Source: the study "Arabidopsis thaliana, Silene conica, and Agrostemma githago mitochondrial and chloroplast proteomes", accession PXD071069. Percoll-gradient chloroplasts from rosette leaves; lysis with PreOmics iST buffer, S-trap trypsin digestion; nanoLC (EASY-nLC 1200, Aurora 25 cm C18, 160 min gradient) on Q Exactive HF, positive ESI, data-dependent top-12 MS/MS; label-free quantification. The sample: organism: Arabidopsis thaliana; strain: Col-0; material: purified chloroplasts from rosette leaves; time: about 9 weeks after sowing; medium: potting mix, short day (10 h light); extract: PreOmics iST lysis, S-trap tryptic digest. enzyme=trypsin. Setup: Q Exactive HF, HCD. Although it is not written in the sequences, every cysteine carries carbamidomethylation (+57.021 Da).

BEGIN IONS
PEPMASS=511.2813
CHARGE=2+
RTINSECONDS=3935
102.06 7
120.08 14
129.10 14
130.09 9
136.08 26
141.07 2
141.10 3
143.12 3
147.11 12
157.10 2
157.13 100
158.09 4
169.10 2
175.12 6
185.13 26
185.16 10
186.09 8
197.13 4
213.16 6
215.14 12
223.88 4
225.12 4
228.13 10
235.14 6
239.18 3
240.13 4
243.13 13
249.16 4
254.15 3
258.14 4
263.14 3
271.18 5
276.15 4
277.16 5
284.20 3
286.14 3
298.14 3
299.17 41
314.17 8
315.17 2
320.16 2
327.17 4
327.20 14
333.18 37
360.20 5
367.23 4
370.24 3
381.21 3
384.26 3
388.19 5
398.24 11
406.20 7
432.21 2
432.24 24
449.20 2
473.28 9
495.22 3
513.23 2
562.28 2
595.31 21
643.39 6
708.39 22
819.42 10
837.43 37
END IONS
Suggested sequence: ALELYVGEK, secure, 99%
Chemical formula: C47H76N10O15
Calculated monoisotopic mass: 1020.5492 Da
Mass error: -1.1 ppm
Backbone bonds with an ion: 7 of 8
Neutral mass: 1020.548 Da
Ion assignments: 147.11 [y(1)], 276.15 [y(2)], 333.18 [y(3)], 432.24 [y(4)], 595.31 [y(5)], 708.39 [y(6)], 837.43 [y(7)], 185.13 [b(2)], 314.17 [b(3)], 129.10 [y(1)-H2O], 130.09 [y(1)-NH3], 258.14 [y(2)-H2O], 315.17 [y(3)-H2O], 819.42 [y(7)-H2O], 157.13 [a(2)], 157.10 [internal-VG], 215.14 [internal-LE-CO], 225.12 [internal-LE-H2O], 235.14 [internal-YV-CO], 243.13 [internal-LE], 249.16 [internal-LY-CO], 263.14 [internal-YV], 277.16 [internal-LY], 286.14 [internal-VGE], 320.16 [internal-YVG], 388.19 [internal-ELY-H2O], 406.20 [internal-ELY], 449.20 [internal-YVGE], 102.06 [imm(E)], 136.08 [imm(Y)]
Likely co-fragmented peptide: SPAEGAYSEGLLNAR (3+, m/z 512.25): 175.12 [y(1)], 360.20 [y(3)], 473.28 [y(4)], 513.23 [b(6)], 643.39 [y(6)]